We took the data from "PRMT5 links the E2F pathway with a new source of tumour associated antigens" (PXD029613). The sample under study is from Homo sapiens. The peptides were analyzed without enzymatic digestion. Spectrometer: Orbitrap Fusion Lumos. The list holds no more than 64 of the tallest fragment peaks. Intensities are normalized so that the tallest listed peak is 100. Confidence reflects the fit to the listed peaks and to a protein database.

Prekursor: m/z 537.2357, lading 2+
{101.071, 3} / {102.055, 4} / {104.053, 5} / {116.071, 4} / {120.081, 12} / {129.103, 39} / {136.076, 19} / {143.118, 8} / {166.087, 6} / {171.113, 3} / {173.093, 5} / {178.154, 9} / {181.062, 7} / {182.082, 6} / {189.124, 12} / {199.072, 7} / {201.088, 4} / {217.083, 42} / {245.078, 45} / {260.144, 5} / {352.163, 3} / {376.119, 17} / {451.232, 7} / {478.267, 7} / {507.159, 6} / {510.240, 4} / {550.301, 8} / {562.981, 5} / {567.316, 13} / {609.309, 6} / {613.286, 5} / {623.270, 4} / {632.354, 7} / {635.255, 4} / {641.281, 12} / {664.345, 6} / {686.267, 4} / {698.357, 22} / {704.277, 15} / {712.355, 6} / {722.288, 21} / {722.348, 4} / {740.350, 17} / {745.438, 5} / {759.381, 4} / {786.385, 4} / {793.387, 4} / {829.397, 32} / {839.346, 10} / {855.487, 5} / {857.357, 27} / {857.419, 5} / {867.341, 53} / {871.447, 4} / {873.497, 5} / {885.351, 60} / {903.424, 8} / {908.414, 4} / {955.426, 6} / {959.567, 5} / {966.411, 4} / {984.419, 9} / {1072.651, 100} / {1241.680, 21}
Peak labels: {"y2 +VA": 189.12, "y5 +KSY": 567.32, "y6 +M": 698.36, "y7 +M": 829.40, "b2 +DE": 245.08, "b3 +M": 376.12, "b4 +M": 507.16, "b5 +K": 635.26, "b6 +S": 722.29, "b7 +Y": 885.35, "b8 +V": 984.42, "y2-18": 171.11, "b6-18": 704.28, "b7-18": 867.34, "b8-18": 966.41, "a2": 217.08, "a7": 857.36, "internal MK": 260.14, "internal KSYV": 478.27, "internal MKSY": 510.24, "imm. E": 102.06, "imm. M": 104.05, "imm. Y": 136.08}
Putative peptide: DEMMKSYVA - firm, 99%
Theoretical neutral mass: 1072.4569 Da
Bonds covered: 7 of 8
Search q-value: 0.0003
Neutral mass: 1072.457 Da
Order not shown by the fragments: D1-E2